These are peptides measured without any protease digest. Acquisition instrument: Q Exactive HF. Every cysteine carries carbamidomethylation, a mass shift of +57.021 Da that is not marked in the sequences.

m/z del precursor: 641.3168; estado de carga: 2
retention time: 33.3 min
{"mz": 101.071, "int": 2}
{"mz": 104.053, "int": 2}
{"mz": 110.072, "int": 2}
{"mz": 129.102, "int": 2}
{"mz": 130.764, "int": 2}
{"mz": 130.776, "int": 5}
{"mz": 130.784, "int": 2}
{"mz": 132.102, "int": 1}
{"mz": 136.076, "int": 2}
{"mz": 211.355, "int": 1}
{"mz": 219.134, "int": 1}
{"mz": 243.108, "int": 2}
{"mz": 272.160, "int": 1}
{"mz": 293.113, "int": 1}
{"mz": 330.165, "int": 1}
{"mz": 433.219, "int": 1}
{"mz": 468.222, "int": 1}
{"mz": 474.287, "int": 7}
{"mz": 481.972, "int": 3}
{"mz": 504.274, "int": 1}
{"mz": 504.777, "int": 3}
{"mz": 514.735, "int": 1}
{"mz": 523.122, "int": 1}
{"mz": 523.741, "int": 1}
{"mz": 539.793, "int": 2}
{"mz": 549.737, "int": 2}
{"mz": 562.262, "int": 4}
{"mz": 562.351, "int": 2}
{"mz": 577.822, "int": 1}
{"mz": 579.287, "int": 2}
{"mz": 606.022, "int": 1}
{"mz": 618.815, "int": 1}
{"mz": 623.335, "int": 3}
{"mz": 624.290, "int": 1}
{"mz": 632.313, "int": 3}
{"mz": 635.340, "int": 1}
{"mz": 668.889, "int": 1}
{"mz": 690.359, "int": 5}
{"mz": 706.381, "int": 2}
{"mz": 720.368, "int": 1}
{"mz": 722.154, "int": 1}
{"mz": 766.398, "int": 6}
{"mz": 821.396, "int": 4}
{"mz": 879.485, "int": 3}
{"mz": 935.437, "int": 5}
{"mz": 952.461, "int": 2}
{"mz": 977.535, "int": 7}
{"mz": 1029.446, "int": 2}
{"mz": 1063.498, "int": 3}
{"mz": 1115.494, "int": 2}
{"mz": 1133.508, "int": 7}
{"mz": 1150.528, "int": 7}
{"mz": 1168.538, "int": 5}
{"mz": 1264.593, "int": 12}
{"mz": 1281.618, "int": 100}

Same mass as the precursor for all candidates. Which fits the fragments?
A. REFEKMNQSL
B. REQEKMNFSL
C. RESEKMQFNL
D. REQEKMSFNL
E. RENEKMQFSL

Answer: A (REFEKMNQSL). Counting the matched b and y ions gives 11 for A, 4 for B, 2 for C, 2 for D and 4 for E.

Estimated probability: 99%
Marked peaks: p+ 1281.618, b9-NH3+ 1133.508, b9+ 1150.528, b7+ 935.437, b5+ 690.359, b4+ 562.262, b6+ 821.396, b8+ 1063.498, p-H2O++ 632.313, imm. Q 101.071, imm. M 104.053, y1+ 132.102, b3+ 433.219, b8-NH3++ 523.741, y2+ 219.134, y6+ 720.368, b7++ 468.222, y3-NH3+ 330.165